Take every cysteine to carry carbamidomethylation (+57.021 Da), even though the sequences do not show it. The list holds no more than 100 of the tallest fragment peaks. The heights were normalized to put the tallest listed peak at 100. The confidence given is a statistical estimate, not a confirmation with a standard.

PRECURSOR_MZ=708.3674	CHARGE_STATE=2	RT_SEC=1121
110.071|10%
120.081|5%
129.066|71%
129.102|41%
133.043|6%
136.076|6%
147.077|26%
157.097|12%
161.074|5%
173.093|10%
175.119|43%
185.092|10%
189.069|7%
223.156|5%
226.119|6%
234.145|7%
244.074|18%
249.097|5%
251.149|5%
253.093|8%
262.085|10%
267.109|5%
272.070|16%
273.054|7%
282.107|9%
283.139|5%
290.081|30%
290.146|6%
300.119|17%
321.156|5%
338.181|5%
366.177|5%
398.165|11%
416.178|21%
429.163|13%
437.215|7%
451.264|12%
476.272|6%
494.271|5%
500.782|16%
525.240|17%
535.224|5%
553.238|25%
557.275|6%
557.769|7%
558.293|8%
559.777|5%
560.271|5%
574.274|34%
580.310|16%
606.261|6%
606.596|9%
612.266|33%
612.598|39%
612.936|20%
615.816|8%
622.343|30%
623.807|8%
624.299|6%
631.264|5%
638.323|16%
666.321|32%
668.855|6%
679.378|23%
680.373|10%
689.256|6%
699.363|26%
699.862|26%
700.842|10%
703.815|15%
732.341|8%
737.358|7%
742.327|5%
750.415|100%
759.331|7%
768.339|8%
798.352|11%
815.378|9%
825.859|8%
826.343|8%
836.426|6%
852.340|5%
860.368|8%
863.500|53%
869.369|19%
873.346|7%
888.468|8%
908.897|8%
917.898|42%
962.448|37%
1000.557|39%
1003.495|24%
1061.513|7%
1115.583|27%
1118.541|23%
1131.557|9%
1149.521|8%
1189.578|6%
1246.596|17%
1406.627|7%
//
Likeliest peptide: GDKDHIAVELYR (0.99)
Mods: none | Chemical formula: C62H98N18O20 | Intensity explained: 40% | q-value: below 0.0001 | Source protein: Slit homolog 2 protein (SLIT2, O94813) | Protein positions: 1201-1212 | Organism: Homo sapiens | Observed mass: 1414.720 Da | Order taken from the database: G1-D2
Fragment annotation:
m/z 110.071: imm(H)
m/z 136.076: imm(Y)
m/z 175.119: y(1)
m/z 283.139: b(3)-H2O
m/z 321.156: y(2)-NH3
m/z 338.181: y(2)
m/z 366.177: internal-DHI
m/z 398.165: b(4)-H2O
m/z 416.178: b(4)
m/z 437.215: internal-DHIA
m/z 451.264: y(3)
m/z 494.271: internal-KDHI
m/z 500.782: y(8) 2+
m/z 525.240: a(5)
m/z 535.224: b(5)-H2O
m/z 553.238: b(5)
m/z 558.293: y(9) 2+
m/z 580.310: y(4)
m/z 622.343: y(10) 2+
m/z 638.323: a(6)
m/z 666.321: b(6)
m/z 679.378: y(5)
m/z 699.363: p-H2O 2+
m/z 699.862: p-NH3 2+
m/z 737.358: b(7)
m/z 750.415: y(6)
m/z 836.426: b(8)
m/z 863.500: y(7)
m/z 1000.557: y(8)
m/z 1115.583: y(9)

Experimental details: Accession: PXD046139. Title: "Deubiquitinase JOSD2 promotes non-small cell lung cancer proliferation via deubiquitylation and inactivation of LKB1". The analysed material came from Homo sapiens. Sample details: material: cell lysate affinity pull-down. The digestion used trypsin. The instrument in this experiment was Q Exactive Plus; ions were fragmented by HCD.